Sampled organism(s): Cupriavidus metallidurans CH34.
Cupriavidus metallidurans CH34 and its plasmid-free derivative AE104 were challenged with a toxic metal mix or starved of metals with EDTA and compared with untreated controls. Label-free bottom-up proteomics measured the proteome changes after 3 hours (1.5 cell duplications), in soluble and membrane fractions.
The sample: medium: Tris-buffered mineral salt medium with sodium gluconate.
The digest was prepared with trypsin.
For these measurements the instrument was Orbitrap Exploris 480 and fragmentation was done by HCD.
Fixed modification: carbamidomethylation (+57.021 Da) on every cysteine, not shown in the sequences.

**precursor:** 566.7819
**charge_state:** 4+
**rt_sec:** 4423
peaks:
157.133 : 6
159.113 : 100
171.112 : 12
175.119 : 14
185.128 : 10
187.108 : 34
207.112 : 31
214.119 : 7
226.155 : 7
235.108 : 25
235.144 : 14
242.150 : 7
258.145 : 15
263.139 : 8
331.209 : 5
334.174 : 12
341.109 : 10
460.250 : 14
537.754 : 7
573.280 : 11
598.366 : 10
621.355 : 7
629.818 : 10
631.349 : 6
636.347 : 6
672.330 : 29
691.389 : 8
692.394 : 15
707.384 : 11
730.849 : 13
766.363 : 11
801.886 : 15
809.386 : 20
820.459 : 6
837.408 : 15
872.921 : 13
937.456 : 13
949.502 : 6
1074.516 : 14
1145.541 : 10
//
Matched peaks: y1 at 175.12, y3 at 331.21, y4 at 460.25, y6 at 672.33, y7 at 809.39, y8 at 937.46, y9 at 1074.52, y9^2 at 537.75, y10 at 1145.54, y10^2 at 573.28, y11^2 at 629.82, y13^2 at 730.85, y14^2 at 766.36, y15^2 at 801.89, y16^2 at 837.41, y17^2 at 872.92, b2 at 187.11, b3 at 258.15, a2 at 159.11, internal-IA-CO at 157.13, internal-VA at 171.11, internal-IA at 185.13, internal-AY-CO at 207.11, internal-AAA at 214.12, internal-AY at 235.11, internal-YV-CO at 235.14, internal-VAA at 242.15, internal-YV at 263.14, internal-VAY at 334.17
Candidate sequences:
* SVAYVAAAASDIAHQHPDEGVR - near certain
Precursor error: +0.1 ppm
Explained intensity: 84%
Protein match: 3-methylmercaptopropionyl-CoA dehydrogenase (Rmet_0739, Q1LQF1)
Species: Cupriavidus metallidurans
Precursor neutral mass: 2263.098 Da